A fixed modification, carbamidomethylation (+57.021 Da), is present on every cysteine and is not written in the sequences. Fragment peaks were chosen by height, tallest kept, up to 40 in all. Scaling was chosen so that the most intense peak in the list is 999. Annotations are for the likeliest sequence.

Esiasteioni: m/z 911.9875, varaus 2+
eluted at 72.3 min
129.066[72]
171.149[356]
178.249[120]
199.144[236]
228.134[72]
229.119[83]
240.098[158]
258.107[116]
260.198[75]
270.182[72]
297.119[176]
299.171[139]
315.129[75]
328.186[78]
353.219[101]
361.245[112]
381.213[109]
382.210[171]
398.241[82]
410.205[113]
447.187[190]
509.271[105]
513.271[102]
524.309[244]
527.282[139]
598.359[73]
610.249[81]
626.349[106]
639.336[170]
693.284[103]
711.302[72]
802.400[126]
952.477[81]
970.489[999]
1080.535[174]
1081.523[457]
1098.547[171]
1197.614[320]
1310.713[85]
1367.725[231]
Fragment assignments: {"260.198": "y2", "361.245": "y3", "524.309": "y4", "639.336": "y5", "802.400": "y6", "970.489": "y8", "1098.547": "y9", "1197.614": "y10", "1310.713": "y11", "1367.725": "y12", "199.144": "b2", "328.186": "b3", "513.271": "b5", "626.349": "b6", "952.477": "y8-H2O", "1080.535": "y9-H2O", "1081.523": "y9-NH3", "171.149": "a2", "598.359": "a6", "228.134": "int. VQ", "229.119": "int. VE", "240.098": "int. EQ-H2O", "258.107": "int. EQ", "270.182": "int. GLV", "297.119": "int. EQG-H2O", "299.171": "int. QGL", "315.129": "int. EQG", "398.241": "int. QGLV", "447.187": "int. PAYD", "610.249": "int. PAYDY", "711.302": "int. PAYDYT"}
Peptide matches:
1. VVEQGLVQPAYDYTLK | confident, 99%
Modifications: none
Calculated mass: 1821.9513 Da
Precursor mass error: +5.0 ppm
Precursor neutral mass: 1821.960 Da

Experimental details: The sample analysed here came from Moorella thermoacetica ATCC 39073. The enzyme used for digestion was trypsin. MS instrument: Orbitrap Fusion Lumos | fragmentation: HCD.